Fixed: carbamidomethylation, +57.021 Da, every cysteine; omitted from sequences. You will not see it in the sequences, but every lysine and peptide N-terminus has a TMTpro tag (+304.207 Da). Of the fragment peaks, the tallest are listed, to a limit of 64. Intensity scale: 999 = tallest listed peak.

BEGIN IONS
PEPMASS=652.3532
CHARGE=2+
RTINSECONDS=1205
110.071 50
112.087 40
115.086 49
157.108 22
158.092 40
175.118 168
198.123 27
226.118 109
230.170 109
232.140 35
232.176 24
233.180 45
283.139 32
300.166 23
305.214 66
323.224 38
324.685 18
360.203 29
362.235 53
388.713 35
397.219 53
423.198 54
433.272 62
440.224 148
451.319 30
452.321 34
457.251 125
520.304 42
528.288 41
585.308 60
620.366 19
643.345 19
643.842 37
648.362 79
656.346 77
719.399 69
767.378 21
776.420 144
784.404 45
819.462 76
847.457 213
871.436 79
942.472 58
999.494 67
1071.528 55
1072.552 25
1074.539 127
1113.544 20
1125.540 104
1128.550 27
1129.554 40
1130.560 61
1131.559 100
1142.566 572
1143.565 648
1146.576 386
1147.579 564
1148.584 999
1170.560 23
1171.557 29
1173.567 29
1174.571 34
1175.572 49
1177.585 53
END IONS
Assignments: 175.118 [y1 +R], 232.140 [y2 +G], 457.251 [y4 +PQ], 528.288 [y5 +A], 585.308 [y6 +G], 656.346 [y7 +A], 784.404 [y8 +Q], 871.436 [y9 +S], 942.472 [y10 +A], 362.235 [b1 +G], 433.272 [b2 +A], 520.304 [b3 +S], 648.362 [b4 +Q], 719.399 [b5 +A], 776.420 [b6 +G], 847.457 [b7 +A], 157.108 [y1-H2O], 158.092 [y1-NH3], 440.224 [y4-NH3], 767.378 [y8-NH3], 620.366 [a4], 819.462 [a7], 643.345 [parent-H2O 2+], 643.842 [parent-NH3 2+], 226.118 [internal GAP], 283.139 [internal PQG], 112.087 [R-NH3 immonium], 305.214 [whole tag]
Potential peptides:
1) GASQAGAPQGR [0.99]
Modified residues: only the fixed ones
Theoretical neutral mass: 1302.6965 Da
Matched intensity: 30%
Bonds covered: 9 of 10
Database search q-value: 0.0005
Source protein: Gelsolin (GSN, P06396)
Position in protein: 33-43

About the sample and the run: The sample comes from Homo sapiens. The protease here was trypsin. Acquired on Orbitrap Exploris 480 with HCD.